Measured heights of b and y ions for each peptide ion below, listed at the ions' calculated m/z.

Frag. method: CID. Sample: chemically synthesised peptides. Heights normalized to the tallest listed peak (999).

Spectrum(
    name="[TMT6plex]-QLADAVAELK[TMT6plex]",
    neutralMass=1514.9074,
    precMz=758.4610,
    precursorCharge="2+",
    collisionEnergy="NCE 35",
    peak_mz=[358.229, 376.276, 430.276, 471.313, 489.360, 542.350, 618.402, 657.377, 689.440, 728.414, 788.508, 827.482, 859.545, 898.520, 974.572, 1027.562, 1045.609, 1140.646, 1158.693],
    relInt=[280, 290, 10, 220, 390, 190, 150, 999, 450, 320, 190, 360, 969, 190, 270, 370, 340, 190, 350],
    ion=["b1", "y1", "y6++", "b2", "y2", "b3", "y3", "b4", "y4", "b5", "y5", "b6", "y6", "b7", "y7", "b8", "y8", "b9", "y9"]
)

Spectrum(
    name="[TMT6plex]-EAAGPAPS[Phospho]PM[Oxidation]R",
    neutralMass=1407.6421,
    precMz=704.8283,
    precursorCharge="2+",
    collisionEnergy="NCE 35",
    peak_mz=[322.154, 342.133, 359.213, 377.651, 419.207, 426.178, 430.250, 490.207, 501.287, 525.726, 558.308, 586.206, 683.258, 726.398, 754.295, 823.451, 851.348, 908.370, 979.407, 990.450, 1050.444, 1087.502, 1234.538],
    relInt=[70, 40, 290, 40, 749, 20, 140, 30, 280, 40, 280, 480, 739, 999, 40, 20, 70, 150, 60, 50, 90, 160, 60],
    ion=["y2", "y5++", "b1", "y6++", "y3", "y7++", "b2", "y9++", "b3", "y10++", "b4", "y4", "y5", "b6", "y6", "b7", "y7", "y8", "y9", "b8", "y10", "b9", "b10"]
)

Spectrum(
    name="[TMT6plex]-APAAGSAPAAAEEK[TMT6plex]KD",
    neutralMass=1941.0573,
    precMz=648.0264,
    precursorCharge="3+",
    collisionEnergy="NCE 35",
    peak_mz=[262.140, 301.207, 310.202, 374.724, 439.245, 469.297, 474.764, 510.282, 540.334, 545.801, 594.327, 597.356, 619.398, 629.846, 673.362, 684.388, 701.872, 737.391, 748.440, 755.425, 821.436, 840.970, 852.478, 877.483, 923.515, 948.520, 994.552, 1019.557, 1065.589, 1090.594, 1187.647, 1194.632, 1258.684, 1323.674],
    relInt=[20, 190, 90, 60, 60, 140, 110, 200, 170, 100, 999, 190, 270, 529, 30, 180, 70, 230, 210, 989, 819, 230, 50, 260, 110, 220, 80, 100, 60, 40, 120, 30, 10, 40],
    ion=["y2", "b1", "y3++", "y4++", "y5++", "b3", "y6++", "y7++", "b4", "y8++", "y9++", "b5", "y3", "y10++", "y11++", "b6", "y12++", "y13++", "y4", "b7", "y15++", "b14++", "b8", "y5", "b9", "y6", "b10", "y7", "b11", "y8", "y9", "b12", "y10", "b13"]
)

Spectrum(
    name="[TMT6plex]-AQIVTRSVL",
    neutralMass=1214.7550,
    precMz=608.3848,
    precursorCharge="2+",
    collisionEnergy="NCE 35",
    peak_mz=[231.170, 301.207, 318.202, 429.266, 449.787, 474.303, 493.303, 542.350, 575.351, 641.418, 674.420, 742.466, 787.504, 898.567, 915.562, 985.599],
    relInt=[30, 240, 20, 320, 789, 60, 729, 999, 130, 619, 260, 210, 240, 80, 380, 20],
    ion=["y2", "b1", "y3", "b2", "b6++", "y4", "b7++", "b3", "y5", "b4", "y6", "b5", "y7", "b6", "y8", "b7"]
)

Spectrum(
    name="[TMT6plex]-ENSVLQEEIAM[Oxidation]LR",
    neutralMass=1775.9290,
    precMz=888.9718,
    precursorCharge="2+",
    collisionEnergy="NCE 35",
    peak_mz=[659.356, 772.440, 1029.541, 1118.587, 1158.584, 1271.668],
    relInt=[999, 999, 500, 500, 999, 500],
    ion=["b4", "b5", "b7", "y9", "b8", "b9"]
)

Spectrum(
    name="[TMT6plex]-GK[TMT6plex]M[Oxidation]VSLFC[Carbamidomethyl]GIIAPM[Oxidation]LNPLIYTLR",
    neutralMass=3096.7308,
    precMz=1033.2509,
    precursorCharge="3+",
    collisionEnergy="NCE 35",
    peak_mz=[389.251, 545.838, 552.314, 619.373, 625.352, 665.398, 673.879, 699.388, 709.397, 727.899, 765.939, 778.482, 784.441, 791.485, 840.983, 850.992, 875.535, 876.501, 925.028, 931.007, 977.585, 989.578, 998.545, 1004.542, 1055.087, 1090.669, 1102.662, 1112.109, 1217.177, 1227.651, 1237.738, 1249.697, 1273.719, 1346.750, 1355.251, 1397.769, 1405.775, 1417.787, 1454.790, 1462.317, 1530.871, 1567.874, 1680.958, 1751.995],
    relInt=[27, 27, 108, 54, 13, 27, 230, 67, 95, 243, 27, 27, 742, 13, 716, 27, 243, 999, 40, 40, 108, 189, 162, 432, 40, 27, 54, 149, 27, 27, 40, 27, 95, 797, 81, 27, 27, 364, 13, 27, 175, 54, 54, 108],
    ion=["y3", "b6++", "y4", "b7++", "y10++", "y5", "y11++", "b8++", "y12++", "b9++", "y13++", "y6", "b10++", "b3", "b11++", "y15++", "y7", "b12++", "b13++", "y16++", "b5", "y8", "b14++", "y17++", "b15++", "b6", "y9", "b16++", "b18++", "y21++", "b7", "y10", "b19++", "y11", "b20++", "b8", "b21++", "y12", "b9", "b22++", "y13", "b10", "b11", "b12"]
)

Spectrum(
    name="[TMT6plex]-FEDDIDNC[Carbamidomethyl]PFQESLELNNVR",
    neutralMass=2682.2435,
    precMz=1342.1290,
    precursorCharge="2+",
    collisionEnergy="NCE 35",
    peak_mz=[377.239, 388.230, 502.273, 506.281, 615.357, 621.308, 736.335, 744.400, 849.419, 857.484, 944.516, 964.446, 1031.979, 1073.559, 1078.489, 1201.617, 1238.520, 1348.686, 1445.738, 1482.641, 1605.769, 1610.699, 1719.812, 1739.742, 1826.774, 1834.839, 1939.858, 1947.923],
    relInt=[20, 10, 50, 120, 160, 519, 769, 110, 170, 60, 330, 999, 10, 150, 200, 90, 240, 60, 420, 70, 130, 70, 509, 90, 10, 120, 20, 160],
    ion=["b1", "y3", "y4", "b2", "y5", "b3", "b4", "y6", "b5", "y7", "y8", "b6", "y17++", "y9", "b7", "y10", "b8", "y11", "y12", "b10", "y13", "b11", "y14", "b12", "b13", "y15", "b14", "y16"]
)

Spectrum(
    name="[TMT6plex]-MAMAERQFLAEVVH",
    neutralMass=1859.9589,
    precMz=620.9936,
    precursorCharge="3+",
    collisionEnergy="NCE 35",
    peak_mz=[255.145, 460.238, 524.267, 549.806, 554.293, 597.802, 654.344, 689.862, 754.384, 763.368, 803.918, 853.452],
    relInt=[30, 30, 10, 20, 10, 30, 70, 80, 709, 30, 999, 889],
    ion=["y2", "b6++", "b7++", "y9++", "y5", "b8++", "b9++", "b10++", "b11++", "b5", "b12++", "b13++"]
)